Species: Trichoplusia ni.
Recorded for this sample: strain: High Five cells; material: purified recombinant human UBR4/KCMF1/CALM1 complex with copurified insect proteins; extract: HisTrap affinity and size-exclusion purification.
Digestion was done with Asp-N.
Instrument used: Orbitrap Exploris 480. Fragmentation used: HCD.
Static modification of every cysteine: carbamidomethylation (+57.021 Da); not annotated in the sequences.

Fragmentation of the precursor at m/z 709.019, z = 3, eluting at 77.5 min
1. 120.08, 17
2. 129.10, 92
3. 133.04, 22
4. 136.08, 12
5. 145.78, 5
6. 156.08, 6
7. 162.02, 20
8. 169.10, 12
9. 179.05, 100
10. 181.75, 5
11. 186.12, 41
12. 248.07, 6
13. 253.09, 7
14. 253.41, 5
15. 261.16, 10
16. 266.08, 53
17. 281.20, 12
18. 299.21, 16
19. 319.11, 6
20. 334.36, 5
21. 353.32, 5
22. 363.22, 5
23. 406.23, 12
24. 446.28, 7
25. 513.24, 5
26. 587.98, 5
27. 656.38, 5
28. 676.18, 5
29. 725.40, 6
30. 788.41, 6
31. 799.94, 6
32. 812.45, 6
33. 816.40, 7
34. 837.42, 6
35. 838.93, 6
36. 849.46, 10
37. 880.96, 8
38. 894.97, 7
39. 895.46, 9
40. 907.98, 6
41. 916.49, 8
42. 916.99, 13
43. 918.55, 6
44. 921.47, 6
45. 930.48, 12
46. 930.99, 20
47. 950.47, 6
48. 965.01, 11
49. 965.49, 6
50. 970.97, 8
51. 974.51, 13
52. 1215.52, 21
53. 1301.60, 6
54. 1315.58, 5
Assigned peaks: y1 +C 179.05, y2 +S 266.08, y11 1215.52, b2 +GK 186.12, b3 +I 299.21, b4 +F 446.28, b7++ +LDH 406.23, b16++ 894.97, b17++ +A 930.48, y2-H2O 248.07, y3-H2O 319.11, b2-NH3 169.10, b3-H2O 281.20, b6-H2O 656.38, b18-NH3++ 965.49, internal DH 253.09, internal IF 261.16, internal FLDH 513.24, F immonium 120.08, C(cam) immonium 133.04, b16++ isotope 895.46, b17++ isotope 930.99
Match: GKIFLDHVGGTRLFSCASC
Est. probability: 90%
Alternative assignments: none
Chemical formula: C92H145N27O27S2 | Calculated mass: 2124.0245 Da | Explained intensity: 56% | Backbone bonds with an ion: 8 of 18 | From protein: Protein yippee-like (LOC113508560, A0A7E5X4T3) | Neutral mass: 2124.035 Da | Residues whose order the peaks leave open: G1-K2, L5-H7, G9-C16